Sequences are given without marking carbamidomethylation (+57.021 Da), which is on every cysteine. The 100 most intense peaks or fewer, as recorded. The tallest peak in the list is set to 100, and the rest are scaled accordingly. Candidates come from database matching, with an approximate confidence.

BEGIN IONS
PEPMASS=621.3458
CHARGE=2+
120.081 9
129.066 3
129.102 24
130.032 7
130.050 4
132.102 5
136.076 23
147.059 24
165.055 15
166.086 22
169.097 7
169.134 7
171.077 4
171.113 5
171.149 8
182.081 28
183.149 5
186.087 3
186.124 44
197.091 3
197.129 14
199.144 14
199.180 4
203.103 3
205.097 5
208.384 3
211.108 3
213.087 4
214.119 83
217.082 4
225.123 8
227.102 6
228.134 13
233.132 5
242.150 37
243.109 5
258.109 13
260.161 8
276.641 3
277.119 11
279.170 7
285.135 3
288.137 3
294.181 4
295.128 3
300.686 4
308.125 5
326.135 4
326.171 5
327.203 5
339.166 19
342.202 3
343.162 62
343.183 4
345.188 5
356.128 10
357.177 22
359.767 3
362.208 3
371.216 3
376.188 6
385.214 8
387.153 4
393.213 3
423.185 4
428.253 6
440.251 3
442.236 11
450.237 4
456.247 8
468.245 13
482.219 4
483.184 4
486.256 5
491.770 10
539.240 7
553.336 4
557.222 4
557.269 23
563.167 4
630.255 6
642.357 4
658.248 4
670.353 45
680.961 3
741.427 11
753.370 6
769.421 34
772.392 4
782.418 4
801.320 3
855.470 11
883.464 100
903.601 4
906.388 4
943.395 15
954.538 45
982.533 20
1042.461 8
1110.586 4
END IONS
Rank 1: TSRPDLVNVQL
Probability correct: 0.99
Mods: none
Molecular formula: C53H92N16O18
Monoisotopic mass: 1240.6776 Da
Error: -0.4 ppm
Matched intensity: 35%
Cleavages seen: 7 of 10
From protein: Pre-rRNA-processing protein Ipi1 N-terminal domain-containing protein (CELE_Y48A6C.4, Q9XWK5)
Residues: 90-100
Protein's organism: Caenorhabditis elegans
Residues whose order the peaks leave open: T1-R3, P4-D5
Annotated peaks:
132.102: y1
171.077: b2-H2O
242.150: y2-H2O
260.161: y2
326.171: internal-PDL
327.203: internal-LVN
342.202: y3-NH3
345.188: b3
385.214: b7^2+
456.247: y4-NH3
491.770: b9^2+
557.269: b5
642.357: a6
670.353: b6
741.427: a7
769.421: b7
855.470: a8
883.464: b8
954.538: a9
982.533: b9
1110.586: b10

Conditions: Sample species: Caenorhabditis elegans. The sample: strain: syp-4::ha(ie29); gfp::cosa-1(meIs8); genotype: HA-tagged SYP-4, GFP-tagged COSA-1; material: meiotic nuclei from germline; time: young adult (48 hours after L1); medium: peptone-enriched nematode growth medium with E. coli OP50; treatment: bait: anti-HA antibody (SYP-4::HA); extract: anti-HA immunoprecipitation, in-gel digestion. Enzyme: chymotrypsin.